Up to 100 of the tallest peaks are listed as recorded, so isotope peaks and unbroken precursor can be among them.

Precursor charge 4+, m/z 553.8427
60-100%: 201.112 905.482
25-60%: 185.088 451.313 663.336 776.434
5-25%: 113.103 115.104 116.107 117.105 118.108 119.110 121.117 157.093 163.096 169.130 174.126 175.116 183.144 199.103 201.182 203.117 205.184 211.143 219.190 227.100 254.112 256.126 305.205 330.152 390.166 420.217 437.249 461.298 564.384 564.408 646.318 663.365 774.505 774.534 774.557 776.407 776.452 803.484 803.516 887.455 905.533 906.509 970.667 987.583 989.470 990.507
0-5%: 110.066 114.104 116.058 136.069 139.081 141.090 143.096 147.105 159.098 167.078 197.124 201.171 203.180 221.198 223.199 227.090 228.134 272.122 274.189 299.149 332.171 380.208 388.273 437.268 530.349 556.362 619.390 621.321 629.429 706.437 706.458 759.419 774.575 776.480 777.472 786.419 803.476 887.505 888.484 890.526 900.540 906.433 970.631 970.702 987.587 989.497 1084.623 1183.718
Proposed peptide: (ac)-AAAPSPSSVK(itraq8)PVPLLK(itraq8)
Assignment confidence: 0.90
PTMs: acetylation on the N-terminus, an iTRAQ 8-plex tag on K10 and an iTRAQ 8-plex tag on K16; Elemental formula: C88[13C]14H174N24[15N]2O27; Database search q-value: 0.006; Measured neutral mass: 2211.342 Da; Order taken from the database: A1-A2, P4-S7, S8-K10, P11-V12, P13-L14
Assignments:
- b2+, 185.088
- y1+, 451.313
- y4+, 774.534
- a2+, 157.093
- tag reporter, 121.117
- tag reporter, 117.105
- y2+, 564.408
- b3+, 256.126
- tag reporter, 116.107
- tag reporter, 118.108
- tag reporter, 119.110
- tag reporter, 115.104
- y6+, 970.667
- tag reporter, 113.103
- a3+, 228.134
- y2-NH3++, 274.189
- tag reporter, 114.104
- b13-H2O++, 759.419
- y9+++, 530.349
- b2-H2O+, 167.078

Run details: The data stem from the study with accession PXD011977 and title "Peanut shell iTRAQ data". Sample: Arachis hypogaea. enzyme=trypsin. Instrument used: TripleTOF 5600.